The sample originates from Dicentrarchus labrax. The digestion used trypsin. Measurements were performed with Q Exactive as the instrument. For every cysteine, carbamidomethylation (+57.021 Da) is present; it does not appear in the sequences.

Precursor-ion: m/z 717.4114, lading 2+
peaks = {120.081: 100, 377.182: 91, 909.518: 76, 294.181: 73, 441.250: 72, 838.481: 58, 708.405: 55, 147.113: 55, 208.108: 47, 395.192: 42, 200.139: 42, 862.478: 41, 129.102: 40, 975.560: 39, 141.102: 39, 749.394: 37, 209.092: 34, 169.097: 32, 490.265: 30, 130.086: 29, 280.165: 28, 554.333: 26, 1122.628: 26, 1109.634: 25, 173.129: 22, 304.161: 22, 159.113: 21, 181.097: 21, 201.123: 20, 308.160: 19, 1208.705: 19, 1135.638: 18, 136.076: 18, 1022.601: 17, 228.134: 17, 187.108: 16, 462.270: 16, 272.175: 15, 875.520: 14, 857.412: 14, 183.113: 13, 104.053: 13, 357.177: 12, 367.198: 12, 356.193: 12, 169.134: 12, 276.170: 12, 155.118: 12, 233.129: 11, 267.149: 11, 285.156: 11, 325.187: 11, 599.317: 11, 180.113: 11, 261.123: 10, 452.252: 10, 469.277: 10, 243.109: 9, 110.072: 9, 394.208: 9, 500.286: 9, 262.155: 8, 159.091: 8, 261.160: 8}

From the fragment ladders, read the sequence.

A precursor at m/z 717.4114 with charge 2+ means a neutral mass of 1432.808 Da.

In the y series, reading runs from the C-terminus and begins at water plus a proton (19.018):
y1 147.113: +128.095 = K
y2 294.181: +147.068 = F
y3 441.250: +147.069 = F
y4 554.333: +113.083 = L/I
y 838.481: +284.148 = a gap consistent with Q + R
y 909.518: +71.037 = A
y 1022.601: +113.083 = L/I
y 1109.634: +87.033 = S
y 1208.705: +99.071 = V
From the final y ion to the full peptide (MH+): 225.11 = a gap consistent with P + Q

Result: {225.11}VSLA{284.148}LFFK, incomplete where a mass is shown. Mass does not tell L from I, so L stands for either.

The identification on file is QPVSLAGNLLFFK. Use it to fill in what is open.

QP accounts for the 225.11 gap (calc. 225.111).
GNL accounts for the 284.148 gap (calc. 284.148).
The peptide's calculated mass is 1432.808 Da.

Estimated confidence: almost certain, 99%
Annotation: 120.081 = F immonium, 129.102 = y1-H2O, 130.086 = y1-NH3, 147.113 = y1, 159.113 = internal VS-CO, 169.097 = internal VS-H2O, 173.129 = internal SL-CO, 183.113 = internal SL-H2O, 187.108 = internal VS, 200.139 = internal NL-CO, 201.123 = internal SL, 208.108 = b2-H2O, 209.092 = b2-NH3, 228.134 = internal NL, 243.109 = internal AGN, 261.160 = internal LF, 276.170 = y2-H2O, 285.156 = internal GNL, 294.181 = y2, 308.160 = b3-NH3, 325.187 = b3, 356.193 = internal LAGN, 394.208 = b4-H2O, 395.192 = b4-NH3, 441.250 = y3, 554.333 = y4, 708.405 = precursor-H2O(2+), 749.394 = b8-H2O, 838.481 = y7, 862.478 = b9-H2O, 909.518 = y8, 975.560 = b10-H2O, 1022.601 = y9, 1109.634 = y10, 1122.628 = b11-H2O, 1208.705 = y11